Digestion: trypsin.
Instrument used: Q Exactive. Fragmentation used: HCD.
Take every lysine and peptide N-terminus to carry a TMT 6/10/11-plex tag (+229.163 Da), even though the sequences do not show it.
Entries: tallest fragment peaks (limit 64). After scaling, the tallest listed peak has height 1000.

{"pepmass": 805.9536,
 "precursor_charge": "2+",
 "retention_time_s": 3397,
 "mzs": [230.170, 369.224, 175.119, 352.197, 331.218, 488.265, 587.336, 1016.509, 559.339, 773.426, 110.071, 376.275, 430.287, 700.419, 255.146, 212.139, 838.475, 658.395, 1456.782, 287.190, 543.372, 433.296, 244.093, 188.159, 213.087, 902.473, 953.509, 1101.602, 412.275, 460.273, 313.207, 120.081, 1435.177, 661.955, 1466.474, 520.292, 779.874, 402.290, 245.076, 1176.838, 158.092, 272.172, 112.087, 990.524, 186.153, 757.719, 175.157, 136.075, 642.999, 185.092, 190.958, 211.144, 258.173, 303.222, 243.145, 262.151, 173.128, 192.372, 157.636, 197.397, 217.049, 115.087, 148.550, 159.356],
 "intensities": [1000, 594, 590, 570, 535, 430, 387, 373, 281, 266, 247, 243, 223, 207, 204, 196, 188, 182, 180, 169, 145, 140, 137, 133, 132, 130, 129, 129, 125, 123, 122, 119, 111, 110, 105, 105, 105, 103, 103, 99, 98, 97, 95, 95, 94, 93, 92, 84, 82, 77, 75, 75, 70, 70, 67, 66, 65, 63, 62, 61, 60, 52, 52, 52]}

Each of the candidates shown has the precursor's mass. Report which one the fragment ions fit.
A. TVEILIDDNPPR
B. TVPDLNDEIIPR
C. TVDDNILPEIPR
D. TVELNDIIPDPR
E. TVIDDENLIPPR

Answer E: TVIDDENLIPPR.

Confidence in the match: firm
Identified fragments: {"112.087": "Imm-R-NH3", "158.092": "y1-NH3", "175.119": "y1", "211.144": "internal IP", "230.170": "tag ion", "244.093": "internal EN", "245.076": "internal DE", "255.146": "y2-NH3", "272.172": "y2", "303.222": "a1", "331.218": "b1", "352.197": "y3-NH3", "369.224": "y3", "402.290": "a2", "412.275": "b2-H2O", "430.287": "b2", "543.372": "b3", "658.395": "b4", "773.426": "b5", "838.475": "y7", "902.473": "b6", "953.509": "y8", "1016.509": "b7"}